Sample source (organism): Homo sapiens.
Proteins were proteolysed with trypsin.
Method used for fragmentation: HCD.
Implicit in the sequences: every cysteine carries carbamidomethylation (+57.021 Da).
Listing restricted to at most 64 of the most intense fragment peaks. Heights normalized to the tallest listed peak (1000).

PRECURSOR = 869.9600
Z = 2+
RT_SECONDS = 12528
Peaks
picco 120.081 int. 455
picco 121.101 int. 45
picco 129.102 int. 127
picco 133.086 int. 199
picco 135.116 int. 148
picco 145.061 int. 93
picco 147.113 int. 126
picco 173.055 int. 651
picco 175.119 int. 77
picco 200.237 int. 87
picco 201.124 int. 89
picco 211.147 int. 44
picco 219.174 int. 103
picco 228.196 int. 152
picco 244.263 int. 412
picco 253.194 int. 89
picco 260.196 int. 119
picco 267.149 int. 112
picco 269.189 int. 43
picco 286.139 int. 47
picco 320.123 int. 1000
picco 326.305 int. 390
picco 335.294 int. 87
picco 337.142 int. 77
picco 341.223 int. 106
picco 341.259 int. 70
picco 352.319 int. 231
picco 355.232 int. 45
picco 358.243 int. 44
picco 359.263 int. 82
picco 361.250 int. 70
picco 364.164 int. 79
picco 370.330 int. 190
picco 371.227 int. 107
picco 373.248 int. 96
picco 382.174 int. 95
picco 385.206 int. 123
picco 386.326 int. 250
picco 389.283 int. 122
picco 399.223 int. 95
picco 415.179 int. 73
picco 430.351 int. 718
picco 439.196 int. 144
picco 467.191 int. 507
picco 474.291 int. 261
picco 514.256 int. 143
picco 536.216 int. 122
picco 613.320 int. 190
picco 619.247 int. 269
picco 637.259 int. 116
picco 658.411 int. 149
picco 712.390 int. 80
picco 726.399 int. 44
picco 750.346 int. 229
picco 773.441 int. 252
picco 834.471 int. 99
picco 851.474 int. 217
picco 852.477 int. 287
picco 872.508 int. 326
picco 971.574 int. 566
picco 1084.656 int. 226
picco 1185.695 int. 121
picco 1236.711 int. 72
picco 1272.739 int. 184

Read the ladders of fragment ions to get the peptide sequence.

For precursor m/z 869.9600 and charge 2+: neutral mass 1737.905 Da.

y series | from C-terminus | start H2O + H+ (19.018):
y1 147.113: +128.095 = K
y2 260.196: +113.083 = L/I
y3 359.263: +99.067 = V
y4 474.291: +115.028 = D
y6 658.411: +184.120 = a gap, perhaps A + L/I
y7 773.441: +115.030 = D
y8 872.508: +99.067 = V
y9 971.574: +99.066 = V
y10 1084.656: +113.082 = L/I
y12 1272.739: +188.083 = a gap, perhaps S + T
Mass difference, last y ion to MH+: 466.17 = a gap that this step does not resolve

Series: b; read from: N-terminus; start: a proton (1.007):
b ion 173.055: +172.048 = a gap, perhaps D + G
b ion 320.123: +147.068 = F
b ion 467.191: +147.068 = F

Putting the steps together: (172.048 Da)FF(188.083 Da)LVVD(184.120 Da)DVLK. This is not a full sequence. L = Leu or Ile.

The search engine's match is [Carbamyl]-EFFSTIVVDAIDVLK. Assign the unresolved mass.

172.048 Da is [Carbamyl]-E, whose residues add up to 172.048.
188.083 Da is ST, whose residues add up to 188.080.
184.120 Da is AI, whose residues add up to 184.121.
Total: 1737.919 Da calculated, 1737.905 Da from the precursor.

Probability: 0.99
Explained peaks:
ion	m/z
imm. F	120.081
y1-H2O	129.102
a1	145.061
y1	147.113
b1	173.055
y2	260.196
internal-VDA	286.139
b2	320.123
y3	359.263
internal-FFS-H2O	364.164
internal-FFS	382.174
internal-VVDA	385.206
internal-VDAI	399.223
internal-DAID	415.179
a3	439.196
b3	467.191
y4	474.291
b4-H2O	536.216
b5-H2O	637.259
y6	658.411
b6-H2O	750.346
y7	773.441
y8	872.508
y9	971.574
y10	1084.656
y12	1272.739